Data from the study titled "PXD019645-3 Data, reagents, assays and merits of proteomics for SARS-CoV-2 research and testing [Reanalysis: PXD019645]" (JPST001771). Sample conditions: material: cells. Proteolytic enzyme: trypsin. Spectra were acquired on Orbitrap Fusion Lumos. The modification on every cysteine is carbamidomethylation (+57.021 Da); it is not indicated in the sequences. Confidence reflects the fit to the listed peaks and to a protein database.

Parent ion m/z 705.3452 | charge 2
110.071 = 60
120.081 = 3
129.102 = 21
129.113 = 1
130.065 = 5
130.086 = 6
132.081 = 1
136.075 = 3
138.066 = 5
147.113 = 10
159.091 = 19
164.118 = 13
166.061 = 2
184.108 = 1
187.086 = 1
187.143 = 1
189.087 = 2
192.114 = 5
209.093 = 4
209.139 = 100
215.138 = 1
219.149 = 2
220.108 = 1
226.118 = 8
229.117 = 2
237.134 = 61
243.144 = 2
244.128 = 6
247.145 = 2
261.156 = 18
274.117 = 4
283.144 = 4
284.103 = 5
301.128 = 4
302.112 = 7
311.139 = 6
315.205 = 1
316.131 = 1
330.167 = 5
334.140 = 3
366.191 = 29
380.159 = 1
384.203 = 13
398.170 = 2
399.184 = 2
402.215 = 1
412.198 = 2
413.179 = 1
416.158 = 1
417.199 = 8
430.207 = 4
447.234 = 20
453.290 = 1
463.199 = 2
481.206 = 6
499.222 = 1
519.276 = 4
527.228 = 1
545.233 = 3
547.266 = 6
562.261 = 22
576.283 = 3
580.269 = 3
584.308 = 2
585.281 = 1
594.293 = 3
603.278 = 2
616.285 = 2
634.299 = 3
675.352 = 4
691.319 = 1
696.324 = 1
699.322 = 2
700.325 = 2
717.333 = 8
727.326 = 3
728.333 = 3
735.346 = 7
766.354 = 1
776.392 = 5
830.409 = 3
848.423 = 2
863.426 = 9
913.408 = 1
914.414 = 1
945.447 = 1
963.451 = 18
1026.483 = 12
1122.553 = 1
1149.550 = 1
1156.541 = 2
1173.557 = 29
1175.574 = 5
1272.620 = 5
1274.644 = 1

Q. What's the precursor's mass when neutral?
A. 1408.676 Da, the result of (m/z minus 1.00728) times 2.

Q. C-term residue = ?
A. Lysine (K)

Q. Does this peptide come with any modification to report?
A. The answer is no.

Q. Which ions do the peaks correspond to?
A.
147.113	y1 +K
261.156	y2 +N
447.234	y3 +W
562.261	y4 +D
675.352	y5 +I
776.392	y6 +T
863.426	y7 +S
1026.483	y8 +Y
1173.557	y9 +F
1272.620	y10 +V
237.134	b2 +HV
384.203	b3 +F
547.266	b4 +Y
634.299	b5 +S
735.346	b6 +T
848.423	b7 +I
963.451	b8 +D
129.102	y1-H2O
130.086	y1-NH3
243.144	y2-H2O
244.128	y2-NH3
430.207	y3-NH3
545.233	y4-NH3
1156.541	y9-NH3
366.191	b3-H2O
616.285	b5-H2O
717.333	b6-H2O
945.447	b8-H2O
209.139	a2
187.143	int TI-CO
189.087	int ST
215.138	int TI
219.149	int VF-CO
229.117	int ID
247.145	int VF
274.117	int DW-CO
283.144	int FY-CO
301.128	int WN
302.112	int DW
311.139	int FY
330.167	int TID
380.159	int FYS-H2O
398.170	int FYS
416.158	int DWN
417.199	int STID
110.071	H immonium
120.081	F immonium
136.075	Y immonium
159.091	W immonium

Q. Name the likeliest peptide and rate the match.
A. HVFYSTIDWNK - almost certain, 99%

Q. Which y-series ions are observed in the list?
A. y1, y2, y3, y4, y5, y6, y7, y8, y9 and y10.

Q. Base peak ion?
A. Ion a2 is the peak at m/z 209.139: the first 2 residues (HV), charge 1+, minus CO.